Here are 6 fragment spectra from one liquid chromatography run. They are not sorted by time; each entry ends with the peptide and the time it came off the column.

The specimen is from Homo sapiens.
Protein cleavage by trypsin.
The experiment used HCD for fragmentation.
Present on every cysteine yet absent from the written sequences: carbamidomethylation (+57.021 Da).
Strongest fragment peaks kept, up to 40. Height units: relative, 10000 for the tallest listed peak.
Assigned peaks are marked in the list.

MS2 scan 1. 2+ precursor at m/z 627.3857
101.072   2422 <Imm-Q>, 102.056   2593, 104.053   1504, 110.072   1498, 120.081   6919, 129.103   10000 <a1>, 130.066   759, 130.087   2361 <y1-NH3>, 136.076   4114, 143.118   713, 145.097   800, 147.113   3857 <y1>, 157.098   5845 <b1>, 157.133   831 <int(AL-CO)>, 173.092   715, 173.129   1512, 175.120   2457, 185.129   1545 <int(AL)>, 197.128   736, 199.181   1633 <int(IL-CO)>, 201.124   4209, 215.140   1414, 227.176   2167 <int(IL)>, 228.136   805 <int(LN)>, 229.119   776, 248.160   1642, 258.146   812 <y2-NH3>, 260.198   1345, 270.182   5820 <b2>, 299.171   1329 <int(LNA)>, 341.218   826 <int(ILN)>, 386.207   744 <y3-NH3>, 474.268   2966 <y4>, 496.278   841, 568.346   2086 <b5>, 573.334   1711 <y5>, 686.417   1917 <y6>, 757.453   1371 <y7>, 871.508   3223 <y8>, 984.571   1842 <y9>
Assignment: [Carbamyl]-IILNALVAQQK
ID confidence: 99%
RT: 237.5 min

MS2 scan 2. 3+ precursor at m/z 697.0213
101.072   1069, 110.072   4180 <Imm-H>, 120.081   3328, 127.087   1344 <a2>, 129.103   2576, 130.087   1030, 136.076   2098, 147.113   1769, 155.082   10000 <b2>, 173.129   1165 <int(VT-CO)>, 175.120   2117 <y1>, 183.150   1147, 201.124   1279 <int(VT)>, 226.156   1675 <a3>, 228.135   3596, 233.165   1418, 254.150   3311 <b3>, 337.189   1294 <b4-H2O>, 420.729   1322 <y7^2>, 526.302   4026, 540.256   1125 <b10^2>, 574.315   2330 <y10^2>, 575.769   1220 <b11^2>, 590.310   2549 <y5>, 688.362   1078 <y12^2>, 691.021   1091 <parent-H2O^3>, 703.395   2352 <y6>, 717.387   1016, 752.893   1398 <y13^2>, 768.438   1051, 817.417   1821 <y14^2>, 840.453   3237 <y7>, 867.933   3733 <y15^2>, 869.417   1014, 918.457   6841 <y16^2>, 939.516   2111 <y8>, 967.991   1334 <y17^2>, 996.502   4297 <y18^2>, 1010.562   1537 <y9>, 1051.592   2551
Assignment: PGVTTEEIDHAVHLACIAR
ID confidence: 99%
RT: 163.9 min

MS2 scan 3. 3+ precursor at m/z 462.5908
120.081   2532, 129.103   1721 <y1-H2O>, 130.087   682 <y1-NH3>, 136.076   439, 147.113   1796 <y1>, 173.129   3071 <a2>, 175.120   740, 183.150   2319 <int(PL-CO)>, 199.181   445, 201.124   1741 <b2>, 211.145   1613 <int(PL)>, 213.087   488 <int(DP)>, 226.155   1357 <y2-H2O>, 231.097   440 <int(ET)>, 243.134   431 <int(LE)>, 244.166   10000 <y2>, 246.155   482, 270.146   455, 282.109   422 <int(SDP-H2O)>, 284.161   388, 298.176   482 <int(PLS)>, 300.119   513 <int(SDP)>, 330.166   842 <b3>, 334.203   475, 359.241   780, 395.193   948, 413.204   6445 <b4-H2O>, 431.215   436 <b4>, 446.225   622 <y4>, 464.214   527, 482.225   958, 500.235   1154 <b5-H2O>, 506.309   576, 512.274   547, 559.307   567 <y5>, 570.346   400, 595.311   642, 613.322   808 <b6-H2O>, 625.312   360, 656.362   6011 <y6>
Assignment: SLETSLVPLSDPK
ID confidence: 99%
RT: 157.9 min

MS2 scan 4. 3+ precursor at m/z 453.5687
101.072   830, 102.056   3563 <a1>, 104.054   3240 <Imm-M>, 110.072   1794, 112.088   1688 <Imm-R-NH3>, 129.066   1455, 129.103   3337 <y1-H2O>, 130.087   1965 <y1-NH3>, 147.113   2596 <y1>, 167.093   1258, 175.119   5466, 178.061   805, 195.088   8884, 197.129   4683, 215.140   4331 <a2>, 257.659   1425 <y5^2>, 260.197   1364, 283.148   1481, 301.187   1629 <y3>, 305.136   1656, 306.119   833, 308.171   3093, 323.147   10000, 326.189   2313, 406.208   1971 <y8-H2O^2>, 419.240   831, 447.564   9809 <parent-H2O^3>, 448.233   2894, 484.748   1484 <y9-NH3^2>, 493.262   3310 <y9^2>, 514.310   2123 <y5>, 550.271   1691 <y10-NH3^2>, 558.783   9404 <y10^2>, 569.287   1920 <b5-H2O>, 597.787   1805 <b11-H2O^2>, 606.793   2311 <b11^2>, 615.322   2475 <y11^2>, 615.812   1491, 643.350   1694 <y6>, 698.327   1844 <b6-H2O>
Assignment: ELMRGEEGRPGK
ID confidence: 99%
RT: 25.0 min

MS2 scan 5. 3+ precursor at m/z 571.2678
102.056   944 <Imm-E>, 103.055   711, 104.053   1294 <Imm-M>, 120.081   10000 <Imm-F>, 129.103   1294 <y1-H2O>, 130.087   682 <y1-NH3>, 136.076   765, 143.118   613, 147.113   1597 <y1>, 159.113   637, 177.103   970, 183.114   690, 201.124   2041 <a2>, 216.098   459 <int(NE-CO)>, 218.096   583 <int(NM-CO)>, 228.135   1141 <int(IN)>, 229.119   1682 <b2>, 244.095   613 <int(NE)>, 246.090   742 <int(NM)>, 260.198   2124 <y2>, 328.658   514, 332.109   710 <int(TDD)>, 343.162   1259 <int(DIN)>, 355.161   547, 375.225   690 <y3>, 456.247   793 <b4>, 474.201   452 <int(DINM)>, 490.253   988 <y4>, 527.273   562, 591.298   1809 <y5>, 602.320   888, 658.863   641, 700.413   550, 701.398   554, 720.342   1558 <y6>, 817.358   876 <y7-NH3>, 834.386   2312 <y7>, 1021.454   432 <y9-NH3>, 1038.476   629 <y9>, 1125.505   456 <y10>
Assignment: IDINMSGFNETDDLK
ID confidence: 99%
RT: 169.8 min

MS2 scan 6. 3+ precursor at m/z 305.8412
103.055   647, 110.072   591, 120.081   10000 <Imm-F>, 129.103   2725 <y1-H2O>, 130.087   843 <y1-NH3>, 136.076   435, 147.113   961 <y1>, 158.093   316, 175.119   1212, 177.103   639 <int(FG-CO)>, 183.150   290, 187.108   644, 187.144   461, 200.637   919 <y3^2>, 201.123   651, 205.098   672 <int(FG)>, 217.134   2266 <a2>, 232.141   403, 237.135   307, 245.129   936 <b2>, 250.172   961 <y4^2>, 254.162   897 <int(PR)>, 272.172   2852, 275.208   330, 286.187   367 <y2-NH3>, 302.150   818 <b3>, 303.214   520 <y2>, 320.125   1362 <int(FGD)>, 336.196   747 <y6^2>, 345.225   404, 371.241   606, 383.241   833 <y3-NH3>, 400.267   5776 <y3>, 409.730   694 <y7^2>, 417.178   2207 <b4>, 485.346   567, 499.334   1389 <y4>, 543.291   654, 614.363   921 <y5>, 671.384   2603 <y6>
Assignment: PFGDVPRK
ID confidence: 99%
RT: 37.9 min